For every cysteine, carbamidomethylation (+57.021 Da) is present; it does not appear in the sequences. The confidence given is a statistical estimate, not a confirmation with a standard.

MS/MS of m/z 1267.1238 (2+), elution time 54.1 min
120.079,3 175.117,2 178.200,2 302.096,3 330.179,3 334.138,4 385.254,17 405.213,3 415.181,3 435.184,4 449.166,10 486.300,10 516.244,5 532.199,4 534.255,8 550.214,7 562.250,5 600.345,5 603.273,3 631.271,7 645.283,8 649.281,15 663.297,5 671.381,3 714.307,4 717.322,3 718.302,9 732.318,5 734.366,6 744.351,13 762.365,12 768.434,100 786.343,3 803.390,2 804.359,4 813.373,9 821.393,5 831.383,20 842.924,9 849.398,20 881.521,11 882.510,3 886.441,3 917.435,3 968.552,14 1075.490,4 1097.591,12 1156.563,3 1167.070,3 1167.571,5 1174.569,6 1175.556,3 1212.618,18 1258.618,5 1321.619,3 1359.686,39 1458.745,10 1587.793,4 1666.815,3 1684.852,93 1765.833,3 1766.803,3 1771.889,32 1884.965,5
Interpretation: VTFGEDLSPEVFDESLPANTPLR
Estimated probability: 99%
Mods: none | Elemental formula: C113H173N27O39 | Matched intensity: 86% | Bonds covered: 19 of 22 | Measured neutral mass: 2532.233 Da | Stretches of unproven order: V1-T2, F3-G4, P21-L22
Peak labels: {"y1": 175.12, "y3": 385.25, "y4": 486.30, "y5": 600.35, "y6": 671.38, "y7": 768.43, "y8": 881.52, "y9": 968.55, "y10": 1097.59, "y11": 1212.62, "y12": 1359.69, "y13": 1458.75, "y14": 1587.79, "y15": 1684.85, "y15^2": 842.92, "y16": 1771.89, "y16^2": 886.44, "y17": 1884.97, "y21^2": 1167.07, "b4": 405.21, "b5": 534.26, "b6": 649.28, "b7": 762.37, "b8": 849.40, "b10": 1075.49, "b11": 1174.57, "b12": 1321.62, "b16": 1765.83, "b3-H2O": 330.18, "b5-H2O": 516.24, "b6-H2O": 631.27, "b7-H2O": 744.35, "b8-H2O": 831.38, "b11-H2O": 1156.56, "a7": 734.37, "precursor-NH3^2": 1258.62, "int(GED)": 302.10, "int(FGE)": 334.14, "int(GEDL)": 415.18, "int(TFGE)": 435.18, "int(FGED)": 449.17, "immonium F": 120.08, "y21^2 13C": 1167.57}

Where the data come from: Precursor fragmentation: HCD. No biological sample was used; the peptides were synthesised.